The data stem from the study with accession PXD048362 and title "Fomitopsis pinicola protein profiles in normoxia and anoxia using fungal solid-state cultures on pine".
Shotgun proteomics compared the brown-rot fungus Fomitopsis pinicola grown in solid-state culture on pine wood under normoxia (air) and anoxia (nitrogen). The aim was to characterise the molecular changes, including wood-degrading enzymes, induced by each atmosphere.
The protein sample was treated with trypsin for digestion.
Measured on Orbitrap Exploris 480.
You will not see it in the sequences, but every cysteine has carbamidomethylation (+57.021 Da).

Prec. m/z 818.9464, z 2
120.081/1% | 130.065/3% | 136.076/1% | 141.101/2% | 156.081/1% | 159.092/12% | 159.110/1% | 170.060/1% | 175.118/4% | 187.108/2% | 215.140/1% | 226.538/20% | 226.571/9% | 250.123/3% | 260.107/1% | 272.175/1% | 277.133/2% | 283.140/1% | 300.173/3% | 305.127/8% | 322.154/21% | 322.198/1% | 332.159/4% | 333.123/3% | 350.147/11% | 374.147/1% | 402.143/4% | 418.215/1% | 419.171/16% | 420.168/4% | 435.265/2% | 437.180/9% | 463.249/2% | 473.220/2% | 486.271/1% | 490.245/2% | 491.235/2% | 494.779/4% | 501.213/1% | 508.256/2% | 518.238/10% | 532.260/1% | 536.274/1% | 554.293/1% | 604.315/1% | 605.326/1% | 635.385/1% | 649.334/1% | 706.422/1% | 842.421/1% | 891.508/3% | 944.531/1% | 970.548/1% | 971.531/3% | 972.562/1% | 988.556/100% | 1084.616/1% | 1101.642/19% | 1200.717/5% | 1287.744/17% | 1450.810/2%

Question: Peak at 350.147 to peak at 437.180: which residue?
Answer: The gap comes to 87.033. The residue that fits is serine (S), residue mass 87.032.

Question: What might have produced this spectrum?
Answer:
  WYSVIPANATVLFR [99%]

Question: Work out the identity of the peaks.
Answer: {"175.12": "y1", "435.27": "y3", "635.39": "y5", "706.42": "y6", "891.51": "y8", "988.56": "y9", "494.78": "y9^2+", "1101.64": "y10", "1200.72": "y11", "1287.74": "y12", "1450.81": "y13", "350.15": "b2", "437.18": "b3", "649.33": "b5", "970.55": "y9-H2O", "971.53": "y9-NH3", "486.27": "y9-NH3^2+", "1084.62": "y10-NH3", "419.17": "b3-H2O", "518.24": "b4-H2O", "322.15": "a2", "187.11": "internal SV", "283.14": "internal PAN", "554.29": "internal PANATV", "120.08": "Imm-F", "136.08": "Imm-Y", "159.09": "Imm-W"}

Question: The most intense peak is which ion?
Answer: The ion observed at m/z 988.556 is y9. It represents the last 9 residues (PANATVLFR), charge 1+.